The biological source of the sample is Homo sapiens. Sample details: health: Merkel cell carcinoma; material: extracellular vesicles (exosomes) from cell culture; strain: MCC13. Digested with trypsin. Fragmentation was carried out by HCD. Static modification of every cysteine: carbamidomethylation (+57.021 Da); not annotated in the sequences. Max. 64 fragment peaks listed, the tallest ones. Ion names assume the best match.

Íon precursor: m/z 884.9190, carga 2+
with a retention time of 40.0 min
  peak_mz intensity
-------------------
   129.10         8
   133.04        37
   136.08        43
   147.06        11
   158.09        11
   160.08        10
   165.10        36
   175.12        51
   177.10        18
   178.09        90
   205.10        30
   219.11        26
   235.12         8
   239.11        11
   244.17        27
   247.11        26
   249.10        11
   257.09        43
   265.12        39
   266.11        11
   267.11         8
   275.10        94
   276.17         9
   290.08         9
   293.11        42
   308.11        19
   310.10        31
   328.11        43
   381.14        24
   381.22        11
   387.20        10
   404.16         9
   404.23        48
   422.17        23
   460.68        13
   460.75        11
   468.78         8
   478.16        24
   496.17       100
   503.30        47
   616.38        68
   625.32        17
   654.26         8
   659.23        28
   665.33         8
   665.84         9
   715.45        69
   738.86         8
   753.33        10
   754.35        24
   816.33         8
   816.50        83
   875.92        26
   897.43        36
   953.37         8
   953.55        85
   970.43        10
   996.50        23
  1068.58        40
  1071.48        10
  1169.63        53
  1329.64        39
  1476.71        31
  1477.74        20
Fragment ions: Imm-C(cam) at 133.04, Imm-Y at 136.08, y(1)-NH3 at 158.09, y(1) at 175.12, a(1) at 178.09, HT internal at 239.11, a(2) at 265.12, b(2)-H2O at 275.10, y(2) at 276.17, b(2) at 293.11, FC internal at 308.11, y(3)-NH3 at 387.20, y(3) at 404.23, b(3)-H2O at 422.17, y(4) at 503.30, y(5) at 616.38, y(11)^2 at 665.33, y(11)^2 13C at 665.84, y(6) at 715.45, y(12)^2 at 738.86, y(7) at 816.50, y(8) at 953.55, y(9) at 1068.58, y(10) at 1169.63
Best hit: [Acetyl]-YSFCTDHTVLVQTR - confident
Mods: acetylation on the N-terminus
Monoisotopic mass: 1767.8250 Da
Precursor error: -0.9 ppm
Protein match: Fibronectin (FN1, P02751)
Protein's organism: Homo sapiens